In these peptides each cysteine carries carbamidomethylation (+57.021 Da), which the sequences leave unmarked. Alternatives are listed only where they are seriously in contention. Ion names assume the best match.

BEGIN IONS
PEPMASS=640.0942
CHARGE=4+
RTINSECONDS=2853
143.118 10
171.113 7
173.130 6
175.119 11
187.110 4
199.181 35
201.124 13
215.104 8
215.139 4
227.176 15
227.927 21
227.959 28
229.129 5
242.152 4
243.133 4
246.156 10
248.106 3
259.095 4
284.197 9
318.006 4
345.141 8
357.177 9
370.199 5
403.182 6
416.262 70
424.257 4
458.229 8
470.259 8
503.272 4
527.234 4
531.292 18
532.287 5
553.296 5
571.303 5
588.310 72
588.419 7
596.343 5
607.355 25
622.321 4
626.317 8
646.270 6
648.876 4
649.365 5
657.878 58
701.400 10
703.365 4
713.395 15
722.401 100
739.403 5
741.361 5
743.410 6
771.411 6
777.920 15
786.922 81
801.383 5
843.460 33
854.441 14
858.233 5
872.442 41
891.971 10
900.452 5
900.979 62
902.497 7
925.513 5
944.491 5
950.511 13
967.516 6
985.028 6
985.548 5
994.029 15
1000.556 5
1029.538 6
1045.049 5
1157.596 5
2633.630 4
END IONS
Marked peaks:
int(LG-CO): 143.118
int(LG): 171.113
int(LS-CO): 173.130
y_1: 175.119
int(SV): 187.110
a_2: 199.181
int(LS): 201.124
int(VD): 215.104
int(LE-CO): 215.139
b_2: 227.176
y_2-NH3: 229.129
int(LGA): 242.152
int(LE): 243.133
y_2: 246.156
int(EE): 259.095
b_3: 284.197
int(GADT): 345.141
int(LGAD): 357.177
int(DTSV): 403.182
y_4: 416.262
b_5: 470.259
y_5: 531.292
b_6-H2O: 553.296
b_6: 571.303
y_6: 588.310
y_12^2: 607.355
y_13-H2O^2: 648.876
y_13-NH3^2: 649.365
y_13^2: 657.878
y_7: 701.400
y_14-H2O^2: 713.395
y_14^2: 722.401
b_8-H2O: 739.403
y_15-H2O^2: 777.920
y_15^2: 786.922
y_16^2: 843.460
b_9: 872.442
y_17-H2O^2: 891.971
y_17^2: 900.979
y_18^2: 950.511
b_10-H2O: 967.516
y_19-H2O^2: 985.028
y_19^2: 994.029
Putative peptide: ILGADTSVDLEETGRVLSIGDGIAR
Probability: 99%
PTMs: none; Molecular formula: C108H185N31O40; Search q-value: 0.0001; Precursor neutral mass: 2556.348 Da

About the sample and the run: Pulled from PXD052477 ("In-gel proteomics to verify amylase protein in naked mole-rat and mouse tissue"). Species listed for the study: Mus musculus and Heterocephalus glaber. Sample conditions: extract: in-gel tryptic digest. Proteins were subjected to digestion with trypsin. Tandem mass spectra were obtained on Orbitrap Exploris 480 by means of HCD fragmentation.